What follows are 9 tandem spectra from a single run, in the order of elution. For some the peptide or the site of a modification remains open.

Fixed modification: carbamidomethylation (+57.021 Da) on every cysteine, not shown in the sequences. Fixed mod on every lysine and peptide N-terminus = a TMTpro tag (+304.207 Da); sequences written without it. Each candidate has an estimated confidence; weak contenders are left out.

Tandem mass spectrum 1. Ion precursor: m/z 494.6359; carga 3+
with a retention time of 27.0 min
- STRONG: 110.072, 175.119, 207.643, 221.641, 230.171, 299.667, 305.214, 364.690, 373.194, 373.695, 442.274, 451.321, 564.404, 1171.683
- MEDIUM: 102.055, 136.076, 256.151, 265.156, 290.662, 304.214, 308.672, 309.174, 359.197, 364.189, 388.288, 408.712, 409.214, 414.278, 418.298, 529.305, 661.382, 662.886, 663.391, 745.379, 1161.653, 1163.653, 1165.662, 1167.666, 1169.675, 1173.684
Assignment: HSSEAVLK selected as M+3, 99%
Chemical formula: C53[13C]14H113N13[15N]4O19; Intensity explained: 61%; Bonds covered: 7 of 7; Order taken from the database: none
Fragment assignments:
451.32 y1
110.07 H immonium
305.21 tag ion
442.27 b1
564.40 y2
373.70 b4^2+ iso1
221.64 b1^2+
373.19 b4^2+
299.67 b3-H2O^2+
364.69 b4-H2O^2+ iso1
364.19 b4-H2O^2+
409.21 b5^2+ iso1
265.16 b2^2+
256.15 b2-H2O^2+
414.28 a1
408.71 b5^2+
309.17 b3^2+ iso1
529.31 b2
308.67 b3^2+
745.38 b4
102.06 E immonium

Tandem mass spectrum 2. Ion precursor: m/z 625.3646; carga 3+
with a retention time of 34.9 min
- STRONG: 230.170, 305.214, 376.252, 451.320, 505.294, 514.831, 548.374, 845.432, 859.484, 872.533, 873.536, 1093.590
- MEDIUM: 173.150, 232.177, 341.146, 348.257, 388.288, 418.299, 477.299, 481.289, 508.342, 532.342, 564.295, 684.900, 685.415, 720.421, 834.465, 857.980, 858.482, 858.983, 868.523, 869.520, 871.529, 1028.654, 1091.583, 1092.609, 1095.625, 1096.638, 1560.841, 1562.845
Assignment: AEPQDPIRNPK selected as M+1, 99%
Chemical formula: C70[13C]14H139N19[15N]4O24; Intensity explained: 42%; Bonds covered: 5 of 10; Order taken from the database: P3-D5, P6-N9
Fragment assignments:
514.83 y6^2+
451.32 y1
505.29 b2
845.43 b5
305.21 tag ion
548.37 y2
376.25 b1
684.90 y9^2+
481.29 PIRN internal
341.15 PQD internal
1028.65 y6
477.30 a2
348.26 a1

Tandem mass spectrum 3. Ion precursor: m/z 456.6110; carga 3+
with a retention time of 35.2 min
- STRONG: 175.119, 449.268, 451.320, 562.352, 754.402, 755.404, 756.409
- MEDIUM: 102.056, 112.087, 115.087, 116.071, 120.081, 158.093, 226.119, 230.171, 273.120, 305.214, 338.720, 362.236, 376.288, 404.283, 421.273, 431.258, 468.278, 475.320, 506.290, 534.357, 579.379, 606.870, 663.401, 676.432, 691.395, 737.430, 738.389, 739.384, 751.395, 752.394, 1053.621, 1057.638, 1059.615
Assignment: GSLEPQK selected as M+1, 99%
Chemical formula: C48[13C]14H105N11[15N]4O18; Intensity explained: 39%; Bonds covered: 6 of 6; Order taken from the database: none
Fragment assignments:
449.27 b2
451.32 y1
562.35 b3
102.06 E immonium
579.38 y2
534.36 a3
305.21 tag ion
691.40 b4
421.27 a2
362.24 b1
338.72 y3^2+
676.43 y3
431.26 b2-H2O
663.40 a4

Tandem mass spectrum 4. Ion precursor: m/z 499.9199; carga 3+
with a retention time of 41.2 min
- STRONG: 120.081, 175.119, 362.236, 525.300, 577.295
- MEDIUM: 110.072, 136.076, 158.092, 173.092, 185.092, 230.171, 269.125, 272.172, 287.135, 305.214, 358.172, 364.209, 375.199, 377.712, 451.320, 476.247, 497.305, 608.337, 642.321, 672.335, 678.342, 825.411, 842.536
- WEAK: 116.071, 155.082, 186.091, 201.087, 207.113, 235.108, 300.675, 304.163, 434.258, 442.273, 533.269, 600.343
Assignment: GYM[Oxidation]FTTTAER selected as M+1, 99%
Chemical formula: C59[13C]7H102N14[15N]2O21S; Intensity explained: 78%; Bonds covered: 9 of 9; Order taken from the database: none
Fragment assignments:
525.30 b2
120.08 F immonium
362.24 b1
577.30 y5
175.12 y1
497.31 a2
136.08 Y immonium
476.25 y4
672.34 b3
678.34 y6
608.34 b3-CH4SO
375.20 y3
305.21 tag ion
825.41 y7
158.09 y1-NH3
287.14 y2-NH3
173.09 TA internal
358.17 y3-NH3
201.09 AE internal
155.08 TA-H2O internal
304.16 y2

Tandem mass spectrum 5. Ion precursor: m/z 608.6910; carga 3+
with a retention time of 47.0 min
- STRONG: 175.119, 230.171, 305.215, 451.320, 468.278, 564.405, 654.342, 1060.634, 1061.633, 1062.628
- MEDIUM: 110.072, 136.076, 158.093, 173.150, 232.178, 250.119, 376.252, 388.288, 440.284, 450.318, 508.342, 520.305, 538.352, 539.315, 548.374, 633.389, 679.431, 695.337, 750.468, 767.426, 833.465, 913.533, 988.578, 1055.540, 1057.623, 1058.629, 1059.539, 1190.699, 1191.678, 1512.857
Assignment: TNLPEDLKER selected as M+1, 45%
Fragment assignments:
305.22 tag ion
175.12 y1
520.31 b2
633.39 b3
158.09 y1-NH3

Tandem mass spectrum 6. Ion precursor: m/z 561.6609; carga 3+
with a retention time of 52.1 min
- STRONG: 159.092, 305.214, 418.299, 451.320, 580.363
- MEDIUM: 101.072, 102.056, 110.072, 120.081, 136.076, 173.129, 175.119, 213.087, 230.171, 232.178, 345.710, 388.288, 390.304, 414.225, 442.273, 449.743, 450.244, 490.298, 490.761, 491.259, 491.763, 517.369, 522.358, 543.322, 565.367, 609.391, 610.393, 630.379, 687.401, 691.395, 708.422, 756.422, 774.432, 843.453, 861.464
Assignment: LPDGSSLQEK selected as M+1, 99%
Chemical formula: C61[13C]14H126N14[15N]4O24; Intensity explained: 56%; Bonds covered: 8 of 9; Order taken from the database: P2-D3
Fragment assignments:
418.30 b1
451.32 y1
305.21 tag ion
580.36 y2
843.45 b6-H2O
390.30 a1
630.38 b3
691.40 y3-NH3
687.40 b4
708.42 y3
213.09 PD internal
861.46 b6
101.07 Q immonium
102.06 E immonium
756.42 b5-H2O
774.43 b5
345.71 y3-H2O^2+

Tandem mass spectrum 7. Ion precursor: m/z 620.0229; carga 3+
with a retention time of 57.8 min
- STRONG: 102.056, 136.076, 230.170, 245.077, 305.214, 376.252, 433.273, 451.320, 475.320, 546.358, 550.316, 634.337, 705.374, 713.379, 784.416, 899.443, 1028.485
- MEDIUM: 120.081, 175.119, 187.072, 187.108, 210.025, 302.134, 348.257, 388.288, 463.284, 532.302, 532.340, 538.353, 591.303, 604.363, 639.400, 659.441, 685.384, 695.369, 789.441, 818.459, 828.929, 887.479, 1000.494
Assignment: EAEAISVDVTSK selected as M+1, 99%
Chemical formula: C68[13C]14H139N15[15N]4O28; Intensity explained: 24%; Bonds covered: 6 of 11; Order taken from the database: E1-E3, S6-V9
Fragment assignments:
451.32 y1
705.37 b4
305.21 tag ion
102.06 E immonium
634.34 b3
639.40 y3
538.35 y2
818.46 b5
887.48 b6-H2O

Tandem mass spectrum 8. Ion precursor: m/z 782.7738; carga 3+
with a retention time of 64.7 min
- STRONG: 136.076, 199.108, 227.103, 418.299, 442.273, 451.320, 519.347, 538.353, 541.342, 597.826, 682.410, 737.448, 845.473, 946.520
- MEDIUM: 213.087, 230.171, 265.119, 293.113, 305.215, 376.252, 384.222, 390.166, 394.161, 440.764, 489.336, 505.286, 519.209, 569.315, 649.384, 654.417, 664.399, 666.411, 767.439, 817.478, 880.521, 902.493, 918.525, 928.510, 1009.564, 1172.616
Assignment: HVPEIEQGLSDVAQSK selected as M+1, 99%
Chemical formula: C90[13C]14H171N23[15N]4O33; Intensity explained: 33%; Bonds covered: 11 of 15; Order taken from the database: P3-E4, L9-V12
Fragment assignments:
541.34 b2
442.27 b1
538.35 y2
737.45 y4
451.32 y1
597.83 b8^2+
384.22 b4^2+
666.41 y3
305.22 tag ion
505.29 b6^2+
767.44 b4
569.32 b7^2+
1009.56 b6
440.76 b5^2+
880.52 b5
649.38 y3-NH3

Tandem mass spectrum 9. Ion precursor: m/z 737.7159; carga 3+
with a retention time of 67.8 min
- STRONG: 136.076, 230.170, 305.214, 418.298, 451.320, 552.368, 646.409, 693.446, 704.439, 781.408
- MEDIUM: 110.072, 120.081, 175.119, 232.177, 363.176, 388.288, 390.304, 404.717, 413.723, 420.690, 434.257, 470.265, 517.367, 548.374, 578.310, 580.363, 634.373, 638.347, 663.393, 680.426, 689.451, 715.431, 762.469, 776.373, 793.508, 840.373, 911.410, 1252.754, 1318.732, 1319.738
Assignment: ESGM[Oxidation]DALDNYLQTK selected as M+2, 95%; ESGM[Oxidation]DALDN[Deamidated]YLQTK selected as M+1, 5%
Chemical formula: C82[13C]14H155N19[15N]4O33S; Intensity explained: 37%; Bonds covered: 8 of 13; Order taken from the database: S2-G3, M4-D5, L7-Y10
Fragment assignments (first sequence):
451.32 y1
552.37 y2
305.21 tag ion
136.08 Y immonium
680.43 y3
434.26 b1
911.41 b6
840.37 b5
578.31 b3
663.39 y3-NH3
776.37 b5-CH4SO
793.51 y4

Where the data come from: Species of origin: Arabidopsis thaliana. The study asks how autophagy contributes to acquired thermotolerance in Arabidopsis lacking the HSP70 co-chaperone FES1a. atg7 and atg7 fes1a seedlings were heat-acclimated, exposed to lethal heat stress and allowed to recover for 24 h, with unstressed seedlings as controls, in three biological replicates. Proteomes were compared by TMT quantitative proteomics. Nine-day-old seedlings were lysed in SDT buffer, digested with trypsin by FASP, and 100 µg peptides per sample were TMT-labelled. The pooled peptides were fractionated and analysed by LC-MS/MS on a Q Exactive HF. Experimental condition: material: seedlings; medium: MS solid medium. Enzyme: trypsin. Mass spectrometer: Q Exactive HF. Fragmentation method: HCD.